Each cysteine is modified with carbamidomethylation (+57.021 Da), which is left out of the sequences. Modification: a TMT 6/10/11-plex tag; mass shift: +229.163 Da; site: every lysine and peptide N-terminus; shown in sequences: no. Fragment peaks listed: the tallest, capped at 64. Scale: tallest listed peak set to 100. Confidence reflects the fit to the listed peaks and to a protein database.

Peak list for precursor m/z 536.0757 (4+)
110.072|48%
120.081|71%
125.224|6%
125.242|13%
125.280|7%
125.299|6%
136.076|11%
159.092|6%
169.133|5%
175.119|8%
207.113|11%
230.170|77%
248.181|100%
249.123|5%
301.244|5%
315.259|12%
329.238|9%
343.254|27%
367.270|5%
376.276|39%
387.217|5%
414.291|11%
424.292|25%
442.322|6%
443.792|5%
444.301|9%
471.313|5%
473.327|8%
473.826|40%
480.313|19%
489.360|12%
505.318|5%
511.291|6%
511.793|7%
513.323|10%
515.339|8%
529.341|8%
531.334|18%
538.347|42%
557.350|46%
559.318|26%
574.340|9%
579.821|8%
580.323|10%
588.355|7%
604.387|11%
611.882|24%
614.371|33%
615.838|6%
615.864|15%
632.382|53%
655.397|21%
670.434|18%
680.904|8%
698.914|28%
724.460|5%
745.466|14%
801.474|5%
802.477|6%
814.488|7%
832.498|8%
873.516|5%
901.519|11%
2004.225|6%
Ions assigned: 376.28 is y(1), 367.27 is y(2)^2, 424.29 is y(3)^2, 473.83 is y(4)^2, 538.35 is y(5)^2, 611.88 is y(6)^2, 655.40 is y(7)^2, 698.91 is y(8)^2, 343.25 is b(1), 444.30 is b(2), 531.33 is b(3), 632.38 is b(4), 745.47 is b(5), 832.50 is b(6), 529.34 is y(5)-H2O^2, 513.32 is b(3)-H2O, 614.37 is b(4)-H2O, 814.49 is b(6)-H2O, 901.52 is b(7)-H2O, 315.26 is a(1), 604.39 is a(4), 120.08 is imm. F, 230.17 is cleaved tag
Proposed peptides:
#1 LTSTLSSFEVNKK (firm)
Calculated monoisotopic mass: 2140.2712 Da
Precursor error: +1.2 ppm
Explained intensity: 53%
Bonds covered: 12 of 12
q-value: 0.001
Observed mass: 2140.274 Da
Order taken from the database: none

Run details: The sample comes from Gadus morhua. Sample details: material: liver. Digest: trypsin. Setup: Q Exactive, HCD.